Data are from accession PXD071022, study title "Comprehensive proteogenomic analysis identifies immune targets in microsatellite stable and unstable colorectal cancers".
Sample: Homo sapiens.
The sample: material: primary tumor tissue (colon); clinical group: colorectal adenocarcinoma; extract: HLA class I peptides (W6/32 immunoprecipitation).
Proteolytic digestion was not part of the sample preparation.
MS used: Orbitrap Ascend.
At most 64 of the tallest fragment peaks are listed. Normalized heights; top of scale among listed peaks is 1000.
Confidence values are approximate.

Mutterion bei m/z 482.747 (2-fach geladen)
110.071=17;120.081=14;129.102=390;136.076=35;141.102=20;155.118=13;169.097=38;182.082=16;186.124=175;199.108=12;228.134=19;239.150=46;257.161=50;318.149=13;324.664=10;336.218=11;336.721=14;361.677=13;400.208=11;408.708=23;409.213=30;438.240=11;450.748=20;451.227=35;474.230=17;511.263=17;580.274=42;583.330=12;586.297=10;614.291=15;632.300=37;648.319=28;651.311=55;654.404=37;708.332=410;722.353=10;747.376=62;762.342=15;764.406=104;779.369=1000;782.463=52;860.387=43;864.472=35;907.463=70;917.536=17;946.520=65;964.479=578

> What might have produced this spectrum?
- GKAGAEREF: high

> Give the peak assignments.
120.081 Imm-F, 169.097 b2-NH3, 186.124 b2, 239.150 b3-H2O, 257.161 b3, 400.208 b8 2+, 451.227 y3, 474.230 precursor-NH3 2+, 580.274 y4, 651.311 y5, 708.332 y6, 762.342 y7-NH3, 779.369 y7, 907.463 y8

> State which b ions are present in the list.
b2, b3 and b8.

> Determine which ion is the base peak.
That's y7 at m/z 779.369, in other words the last 7 residues (AGAEREF), charge 1+.